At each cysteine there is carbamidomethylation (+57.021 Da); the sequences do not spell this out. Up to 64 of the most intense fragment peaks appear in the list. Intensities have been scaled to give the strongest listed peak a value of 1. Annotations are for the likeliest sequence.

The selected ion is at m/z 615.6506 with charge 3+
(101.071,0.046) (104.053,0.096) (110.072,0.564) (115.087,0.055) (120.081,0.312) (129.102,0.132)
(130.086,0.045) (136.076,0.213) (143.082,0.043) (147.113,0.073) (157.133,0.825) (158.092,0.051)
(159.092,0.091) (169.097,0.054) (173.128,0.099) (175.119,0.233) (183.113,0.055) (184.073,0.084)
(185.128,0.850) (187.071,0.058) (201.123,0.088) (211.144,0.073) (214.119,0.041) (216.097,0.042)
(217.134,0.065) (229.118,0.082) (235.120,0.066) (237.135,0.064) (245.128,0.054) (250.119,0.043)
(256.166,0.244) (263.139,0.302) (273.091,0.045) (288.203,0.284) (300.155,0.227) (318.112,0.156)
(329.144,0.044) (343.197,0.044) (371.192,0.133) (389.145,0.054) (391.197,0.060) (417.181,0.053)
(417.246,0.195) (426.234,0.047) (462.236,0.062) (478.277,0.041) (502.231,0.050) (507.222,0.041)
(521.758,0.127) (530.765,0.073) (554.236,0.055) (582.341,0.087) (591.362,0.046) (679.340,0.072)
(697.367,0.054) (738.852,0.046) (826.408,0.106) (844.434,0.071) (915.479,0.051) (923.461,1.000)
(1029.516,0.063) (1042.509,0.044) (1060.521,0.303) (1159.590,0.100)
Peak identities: {"y(1) +R": 175.119, "y(2) +L": 288.203, "y(3) +E": 417.246, "y(5) +FD": 679.340, "y(6) +F": 826.408, "y(7) +P": 923.461, "y(7)++": 462.236, "y(8) +H": 1060.521, "y(8)++": 530.765, "y(9) +V": 1159.590, "y(12)++ +DAM": 738.852, "b(2) +LA": 185.128, "b(3) +A": 256.166, "y(1)-NH3": 158.092, "y(8)-H2O": 1042.509, "y(8)-H2O++": 521.758, "a(2)": 157.133, "AA-CO internal": 115.087, "AA internal": 143.082, "DA internal": 187.071, "ID-CO internal": 201.123, "PF-CO internal": 217.134, "ID internal": 229.118, "HP internal": 235.120, "VH internal": 237.135, "PF internal": 245.128, "AID internal": 300.155, "DAM internal": 318.112, "AAID internal": 371.192, "DAMV internal": 417.181, "PFFD internal": 507.222, "immonium M": 104.053, "immonium H": 110.072, "immonium F": 120.081}
Peptide matches: {"LAAIDAMVHPFFDELR": "firm"}
Mods: none
Chemical formula: C85H129N21O23S
Theoretical neutral mass: 1843.9291 Da
Mass error: +0.5 ppm
Matched intensity: 75%
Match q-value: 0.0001
From protein: Protein kinase gsk3 (prk-1, V5ILY7)
Protein positions: 307-322
Observed mass: 1843.930 Da

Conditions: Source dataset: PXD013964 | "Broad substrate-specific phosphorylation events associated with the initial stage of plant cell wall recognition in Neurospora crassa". This sample is of Neurospora crassa origin. Recorded for this sample: strain: FGSC 2489; genotype: wild type; medium: Vogel's salts, pre-grown on 2% sucrose; treatment: glucomannodextrins; dose: 2 mM; time: 2 minute. Cleaved with trypsin. Instrument | Q Exactive.